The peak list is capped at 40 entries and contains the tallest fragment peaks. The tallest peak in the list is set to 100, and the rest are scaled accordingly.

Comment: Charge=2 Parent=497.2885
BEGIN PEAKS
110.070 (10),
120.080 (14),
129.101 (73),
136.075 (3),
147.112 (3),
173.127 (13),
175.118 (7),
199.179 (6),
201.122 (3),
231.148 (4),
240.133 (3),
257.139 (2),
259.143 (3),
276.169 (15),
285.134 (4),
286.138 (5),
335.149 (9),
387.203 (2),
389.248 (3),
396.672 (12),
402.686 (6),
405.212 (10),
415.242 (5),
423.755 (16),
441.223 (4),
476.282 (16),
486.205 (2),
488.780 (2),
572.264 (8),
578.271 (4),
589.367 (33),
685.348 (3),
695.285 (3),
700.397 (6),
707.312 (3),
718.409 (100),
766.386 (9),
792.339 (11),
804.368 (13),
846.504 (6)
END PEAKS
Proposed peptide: FKELSTLR
Chance of being right: 0.99
Theoretical neutral mass: 992.5655 Da
Bond coverage: 6 of 7
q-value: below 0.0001
Protein: Spectrin alpha chain, non-erythrocytic 1 (SPTAN1, Q13813)
Residues whose order the peaks leave open: T6-L7
Identified fragments: imm. F 120.08, int LS-CO 173.13, y1 175.12, int LS 201.12, b2-NH3 259.14, b2 276.17, b3-H2O 387.20, y3 389.25, b3 405.21, y7-NH3²⁺ 415.24, y7²⁺ 423.76, y4 476.28, prec-NH3²⁺ 488.78, y5 589.37, y6-H2O 700.40, y6 718.41, y7 846.50

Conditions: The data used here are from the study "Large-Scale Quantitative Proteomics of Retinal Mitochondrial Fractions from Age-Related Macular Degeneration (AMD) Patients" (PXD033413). Biological source: Homo sapiens. Sample conditions: material: retinal pigment epithelium, organelle-enriched fraction; clinical group: early AMD (Minnesota Grading System stage 2). Proteins were cut into peptides with trypsin. Acquired on Orbitrap Fusion Lumos.